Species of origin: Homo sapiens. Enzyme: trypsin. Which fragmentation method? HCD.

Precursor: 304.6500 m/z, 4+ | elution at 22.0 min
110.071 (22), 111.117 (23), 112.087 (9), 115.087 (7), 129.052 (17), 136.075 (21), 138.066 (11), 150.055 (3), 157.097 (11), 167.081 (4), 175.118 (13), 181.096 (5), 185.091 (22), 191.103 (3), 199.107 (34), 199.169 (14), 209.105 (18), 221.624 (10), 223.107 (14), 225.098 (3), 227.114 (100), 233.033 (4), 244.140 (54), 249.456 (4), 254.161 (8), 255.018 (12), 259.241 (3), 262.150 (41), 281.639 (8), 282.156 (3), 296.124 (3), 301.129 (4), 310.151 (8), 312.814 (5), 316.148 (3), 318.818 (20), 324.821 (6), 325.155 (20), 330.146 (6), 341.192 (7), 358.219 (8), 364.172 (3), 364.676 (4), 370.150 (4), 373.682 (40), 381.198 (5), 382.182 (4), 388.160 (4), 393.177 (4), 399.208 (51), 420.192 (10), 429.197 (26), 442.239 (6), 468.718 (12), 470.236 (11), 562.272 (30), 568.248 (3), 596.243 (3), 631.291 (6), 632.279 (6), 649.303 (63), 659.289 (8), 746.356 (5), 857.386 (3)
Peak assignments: y1 175.12, y2 262.15, y3 399.21, y4 562.27, y4++ 281.64, y5 649.30, y5++ 325.16, y6 746.36, y6++ 373.68, y6+++ 249.46, y8+++ 324.82, b2 244.14, b3 341.19, b4 470.24, b8+++ 318.82, y3-H2O 381.20, y3-NH3 382.18, y3-H2O++ 191.10, y5-H2O 631.29, y5-NH3 632.28, y5-H2O++ 316.15, y6-H2O++ 364.68, y7-H2O 857.39, y7-H2O++ 429.20, b2-NH3 227.11, b8-H2O++ 468.72, a4 442.24, PS-CO internal 157.10, PS-H2O internal 167.08, PS internal 185.09, HS internal 225.10, RP internal 254.16, YH internal 301.13, SYH-H2O internal 370.15, SYH internal 388.16, immonium H 110.07, immonium R-NH3 112.09, immonium Y 136.08
Ranking:
* SRPEPSYHSR - 90%
Calculated monoisotopic mass: 1214.5792 Da
Precursor error: -6.8 ppm
From protein: Protein Smaug homolog 2 (SAMD4B, Q5PRF9)
Protein positions: 160-169
Protein's organism: Homo sapiens
Order taken from the database: S1-R2